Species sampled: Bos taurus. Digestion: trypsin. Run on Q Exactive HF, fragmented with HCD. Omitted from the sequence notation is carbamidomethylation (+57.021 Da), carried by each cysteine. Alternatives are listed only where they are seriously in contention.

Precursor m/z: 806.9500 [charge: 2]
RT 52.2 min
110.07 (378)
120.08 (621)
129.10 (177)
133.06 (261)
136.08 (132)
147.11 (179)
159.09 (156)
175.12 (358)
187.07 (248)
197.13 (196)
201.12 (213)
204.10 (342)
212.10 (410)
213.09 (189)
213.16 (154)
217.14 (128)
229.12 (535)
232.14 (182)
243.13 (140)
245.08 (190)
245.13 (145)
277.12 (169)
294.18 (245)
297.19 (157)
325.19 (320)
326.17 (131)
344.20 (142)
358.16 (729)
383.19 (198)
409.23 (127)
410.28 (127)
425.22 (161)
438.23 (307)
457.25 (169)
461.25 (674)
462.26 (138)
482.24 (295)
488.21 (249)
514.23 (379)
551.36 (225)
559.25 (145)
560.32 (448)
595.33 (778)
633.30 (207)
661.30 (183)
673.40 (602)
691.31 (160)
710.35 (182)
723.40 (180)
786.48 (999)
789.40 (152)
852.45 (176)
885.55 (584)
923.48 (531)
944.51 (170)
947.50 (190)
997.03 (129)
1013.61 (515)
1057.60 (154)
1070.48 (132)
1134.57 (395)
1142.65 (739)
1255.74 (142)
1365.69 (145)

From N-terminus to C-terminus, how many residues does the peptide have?
15 amino acid residues.

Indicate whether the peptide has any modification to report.
Nope.

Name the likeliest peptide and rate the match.
1) LDEIEQVILVGGATR: 0.99

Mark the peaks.
175.12 (y(1)), 201.12 (a(2)), 229.12 (b(2)), 358.16 (b(3)), 461.25 (y(5)), 560.32 (y(6)), 673.40 (y(7)), 786.48 (y(8)), 885.55 (y(9)), 923.48 (b(8)-NH3), 1013.61 (y(10)), 1142.65 (y(11)), 1255.74 (y(12))